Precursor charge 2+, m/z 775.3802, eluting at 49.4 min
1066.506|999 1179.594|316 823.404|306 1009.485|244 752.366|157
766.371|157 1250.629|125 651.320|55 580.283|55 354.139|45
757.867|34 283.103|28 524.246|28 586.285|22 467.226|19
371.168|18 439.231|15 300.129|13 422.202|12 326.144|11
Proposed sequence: QGNALGWATAGGSGFR
Certainty: secure
Alternatives: nothing close
Mass error: +1.6 ppm
Explained intensity: 96%
Bonds covered: 8 of 15
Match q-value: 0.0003
Residues whose order the peaks leave open: Q1-N3, G11-R16
Annotation: 283.103 = b3-NH3, 300.129 = b3, 354.139 = b4-NH3, 371.168 = b4, 467.226 = b5-NH3, 524.246 = b6-NH3, 580.283 = y6, 651.320 = y7, 752.366 = y8, 766.371 = prec-H2O^2+, 823.404 = y9, 1009.485 = y10, 1066.506 = y11, 1179.594 = y12, 1250.629 = y13

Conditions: The sample was digested using trypsin. Instrument of acquisition: Q Exactive.